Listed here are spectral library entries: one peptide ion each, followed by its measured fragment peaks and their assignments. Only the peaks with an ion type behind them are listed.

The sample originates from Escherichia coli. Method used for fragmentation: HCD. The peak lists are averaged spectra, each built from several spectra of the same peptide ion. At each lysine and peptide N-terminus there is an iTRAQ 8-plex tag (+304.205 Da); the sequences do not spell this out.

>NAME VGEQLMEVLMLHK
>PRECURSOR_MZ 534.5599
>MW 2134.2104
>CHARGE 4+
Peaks
101.072(52) immonium Q
102.056(46) immonium E
104.054(53) immonium M
110.073(55) immonium H
294.693(59) y2++
305.212(48) whole tag
315.133(8) int(GEQ)
324.193(7) int(EVL-H2O)
342.206(22) int(EVL)
344.205(6) int(VLM)
351.235(25) y3++
360.162(34) int(MEV)
374.179(7) int(LME)
376.287(8) a1
404.282(100) b1
416.755(20) y4++
451.319(92) y1
461.304(51) b2
473.241(8) int(LMEV)
473.300(21) y5++
522.836(8) y6++
562.355(15) a3
587.361(19) y7++
588.381(66) y2
589.374(21) y2 13C
590.347(55) b3
652.877(17) y8++
690.406(13) a4
701.464(25) y3
709.406(5) y9++
718.409(65) b4
831.484(16) b5
832.500(22) y4
945.594(8) y5
ID confidence: firm

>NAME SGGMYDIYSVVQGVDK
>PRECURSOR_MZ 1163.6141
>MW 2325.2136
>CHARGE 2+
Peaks
101.072(6) immonium Q
136.076(19) immonium Y
285.156(7) int(VQG)
305.210(43) whole tag
392.242(26) b1
451.317(100) y1
506.288(25) b3
566.346(29) y2
609.336(10) a4
637.330(28) b4
722.439(30) y4
800.391(7) b5
833.462(9) y5-NH3
850.489(4) y5
915.419(81) b6
949.553(10) y6
1028.505(31) b7
1048.631(7) y7
1135.653(16) y8
1173.556(7) b8-H2O
1191.570(29) b8
1260.584(23) b9-H2O
1278.581(6) b9
1298.725(16) y9
1359.628(18) b10-H2O
1377.655(16) b10
1476.750(13) b11
1689.880(7) y12
ID confidence: firm

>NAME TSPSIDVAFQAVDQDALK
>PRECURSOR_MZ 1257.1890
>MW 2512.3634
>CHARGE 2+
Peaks
101.072(7) immonium Q
200.103(5) int(QA)
244.094(5) int(DQ)
276.134(8) int(FQ)
305.210(38) whole tag
347.168(6) int(AFQ)
359.120(8) int(DQD)
406.259(73) b1
413.207(8) int(PSID)
414.202(6) int(QAVD)
430.160(5) int(DQDA)
451.316(100) y1
465.293(9) a2
475.279(41) b2-H2O
493.293(78) b2
564.399(38) y2
635.438(69) y3
659.359(7) b4-H2O
677.370(18) b4
711.383(10) y10-NH3++
762.463(9) a5
790.456(26) b5
861.487(7) y5-NH3
878.526(31) y5
905.489(71) b6
993.548(26) y6
1004.549(28) b7
1075.601(55) b8
1092.619(6) y7
1163.655(18) y8
1164.644(8) y8 13C
1222.648(28) b9
1248.649(7) p-NH3++
1291.700(6) y9
1350.705(10) b10
1421.737(18) b11
1438.757(18) y10
1509.804(7) y11
1510.815(10) y11 13C
1520.812(9) b12
1608.857(10) y12
1635.834(22) b13
1878.906(8) b15
2021.089(10) y16
ID confidence: firm

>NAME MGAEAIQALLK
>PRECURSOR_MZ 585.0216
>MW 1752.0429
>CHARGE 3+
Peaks
101.072(32) immonium Q
102.056(13) immonium E
104.054(3) immonium M
129.067(4) int(GA)
157.135(11) int(AI-CO)
172.109(8) int(QA-CO)
183.078(2) int(AE-H2O)
185.130(7) int(AI)
200.105(9) int(QA)
201.089(5) int(AE)
242.152(10) int(IQ)
258.110(3) int(GAE)
282.706(2) y2++
305.212(14) whole tag
313.190(8) int(AIQ)
408.260(2) a1
436.254(20) b1
451.319(78) y1
493.276(13) b2
536.319(4) a3
564.313(20) b3
564.405(48) y2
665.362(6) a4
677.490(16) y3
693.358(66) b4
736.399(7) a5
748.528(15) y4
764.396(100) b5
849.487(3) a6
877.477(28) b6
1005.541(9) b7
1076.578(8) b8
ID confidence: firm